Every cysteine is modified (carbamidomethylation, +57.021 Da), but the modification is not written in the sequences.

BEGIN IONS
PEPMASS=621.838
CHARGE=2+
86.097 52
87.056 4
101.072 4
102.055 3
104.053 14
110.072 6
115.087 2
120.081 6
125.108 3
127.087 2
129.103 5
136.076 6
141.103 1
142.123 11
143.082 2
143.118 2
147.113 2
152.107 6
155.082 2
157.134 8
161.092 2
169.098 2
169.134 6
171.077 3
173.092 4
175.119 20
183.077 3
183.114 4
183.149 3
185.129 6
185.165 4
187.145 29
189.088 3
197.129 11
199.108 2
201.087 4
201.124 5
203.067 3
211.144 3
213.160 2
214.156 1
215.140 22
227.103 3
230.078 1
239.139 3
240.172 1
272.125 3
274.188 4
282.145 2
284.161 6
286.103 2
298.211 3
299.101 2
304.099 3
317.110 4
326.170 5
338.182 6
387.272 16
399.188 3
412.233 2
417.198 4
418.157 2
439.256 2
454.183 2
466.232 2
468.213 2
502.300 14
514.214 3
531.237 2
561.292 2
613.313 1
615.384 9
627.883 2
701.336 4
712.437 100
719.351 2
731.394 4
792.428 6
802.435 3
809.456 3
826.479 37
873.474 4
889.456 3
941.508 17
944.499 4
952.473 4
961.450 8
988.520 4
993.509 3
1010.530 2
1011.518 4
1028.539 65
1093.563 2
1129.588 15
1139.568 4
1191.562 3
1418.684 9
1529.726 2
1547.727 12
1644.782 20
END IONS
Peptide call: LTSDNPIDLVR (confidence 0.99)
Elemental formula: C53H91N15O19
Calculated mass: 1241.6616 Da
Intensity explained: 65%
Bond coverage: 10 of 10
Order taken from the database: none
Peaks accounted for: 712.437 [y6], 1028.539 [y9], 86.097 [imm. L/I], 826.479 [y7], 187.145 [a2], 215.140 [b2], 175.119 [y1], 941.508 [y8], 387.272 [y3], 1129.588 [y10], 502.300 [y4], 197.129 [b2-H2O], 615.384 [y5], 284.161 [b3-H2O], 326.170 [internal-PID], 274.188 [y2], 317.110 [internal-SDN], 185.165 [internal-LV-CO], 87.056 [imm. N], 1011.518 [y9-NH3], 417.198 [b4], 211.144 [internal-PI], 203.067 [internal-SD], 171.077 [internal-TS-H2O], 183.149 [internal-PI-CO], 514.214 [b5-NH3], 809.456 [y7-NH3], 189.088 [internal-TS], 399.188 [b4-H2O], 161.092 [internal-TS-CO], 418.157 [internal-TSDN], 531.237 [b5], 1010.530 [y9-H2O], 213.160 [internal-LV], 299.101 [internal-SDN-H2O], 439.256 [internal-PIDL], 230.078 [internal-DN]

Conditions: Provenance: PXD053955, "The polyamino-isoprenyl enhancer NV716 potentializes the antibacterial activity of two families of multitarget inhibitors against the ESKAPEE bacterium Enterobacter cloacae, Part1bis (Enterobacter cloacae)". Taxon: Enterobacter cloacae. Sample conditions: strain: ATCC 23355; material: cell lysate; extract: streptavidin enrichment of click-labelled proteins. Protein cleavage by trypsin. Which instrument? Q Exactive Plus. Charge deconvolution was applied to those fragments whose charge was readable.